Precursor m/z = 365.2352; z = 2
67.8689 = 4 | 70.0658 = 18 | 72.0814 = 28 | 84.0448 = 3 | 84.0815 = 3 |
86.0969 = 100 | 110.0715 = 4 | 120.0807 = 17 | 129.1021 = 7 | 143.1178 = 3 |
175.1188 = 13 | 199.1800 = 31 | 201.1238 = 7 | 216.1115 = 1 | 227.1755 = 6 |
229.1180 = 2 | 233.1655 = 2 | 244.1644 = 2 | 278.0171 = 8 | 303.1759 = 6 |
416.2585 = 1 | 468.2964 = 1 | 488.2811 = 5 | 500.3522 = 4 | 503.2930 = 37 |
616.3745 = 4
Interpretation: LLSLGAR (prob. 75%); or LLSIGAR (prob. 25%)
Mass alone cannot separate the I and L versions.
Identified fragments for the leading candidate:
ion	m/z
immonium L/I	86.0969
y1	175.1188
a2	199.1800
internal LS	201.1238
b2	227.1755
y3	303.1759
y4	416.2585
y5	503.2930
y6	616.3745

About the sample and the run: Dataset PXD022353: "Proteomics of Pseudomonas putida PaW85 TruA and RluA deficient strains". The sample was prepared from Pseudomonas putida KT2440. Experimental condition: strain: PaW85 (KT2440 isogenic); material: whole cells; genotype: rluA deletion; medium: M9 glucose + casamino acids; time: mid-log phase. Protein cleavage by trypsin. Note that the instrument was LTQ Orbitrap XL.